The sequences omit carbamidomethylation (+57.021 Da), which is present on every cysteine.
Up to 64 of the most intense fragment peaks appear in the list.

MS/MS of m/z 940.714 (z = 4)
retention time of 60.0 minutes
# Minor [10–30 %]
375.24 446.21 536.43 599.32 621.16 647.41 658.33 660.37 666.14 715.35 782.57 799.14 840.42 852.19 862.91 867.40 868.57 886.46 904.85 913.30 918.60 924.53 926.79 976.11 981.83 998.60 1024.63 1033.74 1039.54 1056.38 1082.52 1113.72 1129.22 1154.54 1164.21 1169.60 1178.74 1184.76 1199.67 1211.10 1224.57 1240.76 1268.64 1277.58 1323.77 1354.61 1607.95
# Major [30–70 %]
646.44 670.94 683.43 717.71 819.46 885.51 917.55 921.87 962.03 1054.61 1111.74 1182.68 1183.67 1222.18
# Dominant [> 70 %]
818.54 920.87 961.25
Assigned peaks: y3 375.24, y4 446.21, y6 646.44, y8 818.54, y9 917.55, y10 1054.61, y11 1169.60, y12 1240.76, y12^2 621.16, y18^2 961.25, y20^2 1082.52, y21^2 1164.21, b6 715.35, b8 885.51, b9 998.60, b10 1111.74, b11 1182.68, b12^2 660.37, b13^2 717.71, b14^2 799.14, b15^2 862.91, b26^3 981.83, b8-18 867.40, b21^2 or y33^3 1211.10, y6 M+1 647.41, y8 M+1 819.46, b8 M+1 886.46, y9 M+1 918.60, b11 M+1 1183.67
First choice: EADRQDAVILAHNYQDPQIQDVADHVGDSLALSR 99%
Mods: none
Chemical formula: C159H251N49O57
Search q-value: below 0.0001
Observed mass: 3758.827 Da
Order not fixed by the main ion series: E1-D6, A7-V8, P17-V22, G27-D28, S29-L30, L32-R34

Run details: The sample was prepared from Cutibacterium granulosum DSM 20700. Proteins were subjected to digestion with trypsin. The instrument was Orbitrap Fusion Lumos, and the fragmentation method was CID. Fragment m/z values are accurate only to about 0.5.